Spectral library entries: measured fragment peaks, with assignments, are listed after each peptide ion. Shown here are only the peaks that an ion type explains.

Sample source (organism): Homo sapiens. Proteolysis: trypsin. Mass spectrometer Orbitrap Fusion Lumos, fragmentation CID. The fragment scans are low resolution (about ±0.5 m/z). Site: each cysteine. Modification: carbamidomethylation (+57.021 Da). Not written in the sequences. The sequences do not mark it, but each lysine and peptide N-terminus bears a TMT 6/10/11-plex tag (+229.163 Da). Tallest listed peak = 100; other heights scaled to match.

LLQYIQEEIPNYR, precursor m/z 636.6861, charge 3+
430.92, 15 b5++
494.95, 8 b6++
515.95, 6 y8-H2O++
524.90, 14 y8++
549.25, 100 y4
550.23, 31 y4 M+1
559.49, 27 b7++
584.35, 7 b3
624.01, 80 b8++
662.36, 19 y5
663.34, 9 y5 M+1
680.59, 84 b9++
747.49, 21 b4
748.49, 9 b4 M+1
791.44, 14 y6
792.28, 6 y6 M+1
860.52, 28 b5
861.61, 13 b5 M+1
867.92, 12 b12++
920.43, 12 y7
921.46, 5 y7 M+1
988.56, 13 b6
989.61, 9 b6 M+1
1048.52, 10 y8
1049.56, 7 y8 M+1
1246.64, 7 b8
1247.68, 5 b8 M+1
Confidence: secure, 99%

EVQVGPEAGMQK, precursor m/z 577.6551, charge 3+
252.64, 8 y2++
318.25, 11 y3++
376.28, 29 y1
484.87, 22 b7++
495.21, 7 y7++
504.35, 48 y2
520.32, 41 b8++
548.88, 100 b9++
564.47, 13 y9-H2O++
571.64, 29 precursor-H2O+++
586.23, 10 b3
614.34, 35 b10++
635.50, 12 y3
685.38, 11 b4
686.80, 6 y11++
692.41, 27 y4
742.45, 9 b5
968.58, 11 b7
1039.57, 9 b8
1096.56, 13 b9
1097.50, 7 b9 M+1
Confidence: secure, 99%